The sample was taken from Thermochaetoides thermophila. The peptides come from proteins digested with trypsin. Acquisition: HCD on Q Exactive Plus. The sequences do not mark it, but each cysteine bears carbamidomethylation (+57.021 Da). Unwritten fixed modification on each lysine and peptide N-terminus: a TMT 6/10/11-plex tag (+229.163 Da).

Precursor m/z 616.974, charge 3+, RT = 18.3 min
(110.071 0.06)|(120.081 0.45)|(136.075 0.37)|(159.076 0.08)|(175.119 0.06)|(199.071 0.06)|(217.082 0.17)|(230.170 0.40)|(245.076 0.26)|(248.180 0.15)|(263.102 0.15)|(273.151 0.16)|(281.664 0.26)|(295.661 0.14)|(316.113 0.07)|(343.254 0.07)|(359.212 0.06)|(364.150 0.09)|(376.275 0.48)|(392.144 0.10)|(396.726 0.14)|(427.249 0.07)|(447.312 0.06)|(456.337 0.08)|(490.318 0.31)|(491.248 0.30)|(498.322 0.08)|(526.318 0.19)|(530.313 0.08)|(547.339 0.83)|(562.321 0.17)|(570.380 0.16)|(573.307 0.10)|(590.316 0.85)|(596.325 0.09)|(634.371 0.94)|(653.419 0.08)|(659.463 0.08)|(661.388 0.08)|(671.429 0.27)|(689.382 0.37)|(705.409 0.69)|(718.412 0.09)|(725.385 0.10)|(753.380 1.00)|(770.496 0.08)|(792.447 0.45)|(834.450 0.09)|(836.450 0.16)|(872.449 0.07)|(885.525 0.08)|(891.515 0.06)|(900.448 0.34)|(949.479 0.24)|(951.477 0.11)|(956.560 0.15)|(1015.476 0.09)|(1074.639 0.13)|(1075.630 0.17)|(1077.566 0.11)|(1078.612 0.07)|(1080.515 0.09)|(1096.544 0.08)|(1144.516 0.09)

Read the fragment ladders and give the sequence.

The precursor m/z of 616.974 at charge 3+ translates to a neutral mass of 1847.900 Da.

y ladder as read from the C-terminus, with water plus a proton (19.018) as the base:
y1 376.275: +357.257 = K(+229.16)
y2 490.318: +114.043 = N
y3 547.339: +57.021 = G
y4 634.371: +87.032 = S
y5 705.409: +71.038 = A
y6 834.450: +129.041 = E
y7 949.479: +115.029 = a gap consistent with D
y8 1096.544: +147.065 = F
From the last y ion up to MH+: 752.36 = a gap of unknown composition

From a start of one proton (1.007), the b ions read from the N-terminal end:
b2 491.248: +490.241 = perhaps C(+57.02) + T, or M(+15.99) + N, after taking off the terminal +229.16 (order unknown)
b3 590.316: +99.068 = V
b4 753.380: +163.064 = Y
b5 900.448: +147.068 = F
b6 1015.476: +115.028 = a gap consistent with D
b7 1144.516: +129.040 = E

These steps get as far as {490.241}VYF{115.028}EASGNK, leaving the gaps open.

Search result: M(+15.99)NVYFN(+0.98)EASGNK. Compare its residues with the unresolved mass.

490.241: (+229.16)-M(+15.99)N, 490.241 by calculation
115.028: N(+0.98), 115.027 by calculation
The peptide's calculated mass is 1847.913 Da.

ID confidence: firm, 99%
Fragment matches: 120.081 Imm-F; 136.075 Imm-Y; 159.076 internal AS; 217.082 internal N(+0.98)E-CO; 230.170 intact tag; 245.076 internal N(+0.98)E; 263.102 internal FN(+0.98); 316.113 internal N(+0.98)EA; 376.275 y1; 392.144 internal FN(+0.98)E; 427.249 b2-CH4SO; 490.318 y2; 491.248 b2; 526.318 b3-CH4SO; 530.313 y3-NH3; 547.339 y3; 562.321 a3; 590.316 b3; 634.371 y4; 689.382 b4-CH4SO; 705.409 y5; 725.385 a4; 753.380 b4; 834.450 y6; 836.450 b5-CH4SO; 872.449 a5; 900.448 b5; 949.479 y7; 951.477 b6-CH4SO; 1015.476 b6; 1080.515 b7-CH4SO; 1096.544 y8; 1144.516 b7